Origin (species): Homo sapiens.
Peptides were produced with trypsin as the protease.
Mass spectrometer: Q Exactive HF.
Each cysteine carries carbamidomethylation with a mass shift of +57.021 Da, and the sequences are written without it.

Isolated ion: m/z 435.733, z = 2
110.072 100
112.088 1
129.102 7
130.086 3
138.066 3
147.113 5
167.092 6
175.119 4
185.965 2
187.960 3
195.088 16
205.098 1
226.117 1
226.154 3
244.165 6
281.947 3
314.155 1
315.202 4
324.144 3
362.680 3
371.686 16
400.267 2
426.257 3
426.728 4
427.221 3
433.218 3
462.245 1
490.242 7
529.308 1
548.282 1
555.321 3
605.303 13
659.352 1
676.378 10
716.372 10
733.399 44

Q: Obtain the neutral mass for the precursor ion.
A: The expression (m/z − 1.00728) × 2 evaluates to 869.451 Da.

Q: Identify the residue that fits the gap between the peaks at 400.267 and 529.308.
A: Gap: 129.041 | Match: glutamate (E) | Residue mass: 129.043

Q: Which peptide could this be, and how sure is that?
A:
* HGFERPK | 99%

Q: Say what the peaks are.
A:
147.113	y1
244.165	y2
400.267	y3
529.308	y4
676.378	y5
733.399	y6
195.088	b2
314.155	b5++
362.680	b6++
129.102	y1-H2O
130.086	y1-NH3
226.154	y2-H2O
659.352	y5-NH3
716.372	y6-NH3
324.144	b3-H2O
167.092	a2
426.728	precursor-H2O++
427.221	precursor-NH3++
205.098	int. GF
433.218	int. FER
490.242	int. GFER
110.072	imm H
112.088	imm R-NH3